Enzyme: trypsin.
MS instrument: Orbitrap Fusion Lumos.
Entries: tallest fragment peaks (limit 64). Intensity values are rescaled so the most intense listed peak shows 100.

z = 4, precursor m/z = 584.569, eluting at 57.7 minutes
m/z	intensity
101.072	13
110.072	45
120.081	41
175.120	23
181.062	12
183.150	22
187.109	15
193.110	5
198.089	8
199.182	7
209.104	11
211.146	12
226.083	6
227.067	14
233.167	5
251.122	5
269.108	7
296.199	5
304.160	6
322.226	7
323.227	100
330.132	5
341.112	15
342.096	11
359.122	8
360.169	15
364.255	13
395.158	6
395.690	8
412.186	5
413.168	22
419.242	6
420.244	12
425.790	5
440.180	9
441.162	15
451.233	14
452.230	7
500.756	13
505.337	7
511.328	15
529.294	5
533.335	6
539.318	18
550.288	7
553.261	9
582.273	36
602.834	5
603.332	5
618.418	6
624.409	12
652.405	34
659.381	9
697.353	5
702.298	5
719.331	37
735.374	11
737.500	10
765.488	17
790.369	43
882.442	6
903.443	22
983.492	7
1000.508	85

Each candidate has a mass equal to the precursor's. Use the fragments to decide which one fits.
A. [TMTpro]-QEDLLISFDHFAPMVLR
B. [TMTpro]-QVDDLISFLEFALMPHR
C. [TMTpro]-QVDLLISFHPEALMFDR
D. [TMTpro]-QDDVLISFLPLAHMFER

D.

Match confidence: 99%
Marked peaks: y1+ at 175.12, y2+ at 304.16, y3+ at 451.23, y4+ at 582.27, y5+ at 719.33, y5++ at 360.17, y6+ at 790.37, y6++ at 395.69, y7++ at 452.23, y8+ at 1000.51, y8++ at 500.76, y5-NH3+ at 702.30, internal-LP-CO at 183.15, internal-AH at 209.10, internal-LP at 211.15, internal-HM at 269.11, internal-DDV at 330.13, internal-PLAH at 419.24, internal-PLAHMF at 697.35, immonium Q at 101.07, immonium H at 110.07, immonium F at 120.08